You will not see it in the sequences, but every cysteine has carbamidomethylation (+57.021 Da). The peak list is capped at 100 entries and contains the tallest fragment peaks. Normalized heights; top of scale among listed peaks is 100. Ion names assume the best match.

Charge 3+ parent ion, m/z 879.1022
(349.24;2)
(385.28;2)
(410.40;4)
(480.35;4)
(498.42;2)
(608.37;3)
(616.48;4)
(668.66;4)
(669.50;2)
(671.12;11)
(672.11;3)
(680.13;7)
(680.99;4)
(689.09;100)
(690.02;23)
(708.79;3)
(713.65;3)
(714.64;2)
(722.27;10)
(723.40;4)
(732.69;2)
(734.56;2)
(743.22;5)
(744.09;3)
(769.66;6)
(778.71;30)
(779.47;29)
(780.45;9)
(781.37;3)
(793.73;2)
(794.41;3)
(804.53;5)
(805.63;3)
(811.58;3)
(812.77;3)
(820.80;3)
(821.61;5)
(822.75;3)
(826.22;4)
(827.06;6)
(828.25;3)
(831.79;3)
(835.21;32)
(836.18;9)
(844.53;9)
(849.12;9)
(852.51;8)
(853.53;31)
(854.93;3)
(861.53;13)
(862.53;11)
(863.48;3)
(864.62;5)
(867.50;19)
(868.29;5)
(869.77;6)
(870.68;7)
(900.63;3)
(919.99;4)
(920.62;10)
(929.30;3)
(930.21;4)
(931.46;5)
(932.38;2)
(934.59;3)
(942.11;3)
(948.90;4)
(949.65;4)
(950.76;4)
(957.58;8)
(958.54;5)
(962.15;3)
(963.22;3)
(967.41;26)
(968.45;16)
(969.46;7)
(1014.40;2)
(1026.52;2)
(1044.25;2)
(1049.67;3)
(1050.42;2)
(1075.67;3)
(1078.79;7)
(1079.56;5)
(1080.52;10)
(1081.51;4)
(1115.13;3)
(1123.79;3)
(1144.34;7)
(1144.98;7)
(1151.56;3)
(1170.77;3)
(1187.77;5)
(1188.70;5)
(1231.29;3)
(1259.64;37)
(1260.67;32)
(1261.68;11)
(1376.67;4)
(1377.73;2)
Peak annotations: {"349.24": "y3", "608.37": "y5", "722.27": "y6", "967.41": "y9", "1080.52": "y10", "1151.56": "y11", "1376.67": "y13", "689.09": "y13 2+", "1259.64": "b11", "778.71": "b14 2+", "835.21": "b15 2+", "723.40": "y6 13C", "968.45": "y9 13C", "1081.51": "y10 13C", "1260.67": "b11 13C", "1377.73": "y13 13C"}
Suggested sequence: ALLTWHPDDPIPQAISTGNQMSSR, confident, 99%
Elemental formula: C114H179N33O37S
Calculated mass: 2634.2860 Da
Precursor error: -0.5 ppm
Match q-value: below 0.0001
Measured neutral mass: 2634.285 Da
Residues the ladder does not order: A1-I11, P12-Q13, S16-G18, Q20-M21, S22-R24

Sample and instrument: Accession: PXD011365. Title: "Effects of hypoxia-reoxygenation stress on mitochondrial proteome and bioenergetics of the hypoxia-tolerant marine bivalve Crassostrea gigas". The sample was taken from Magallana gigas. Protein digestion was performed with trypsin. Low-resolution MS/MS; allow 0.5 m/z on fragment masses.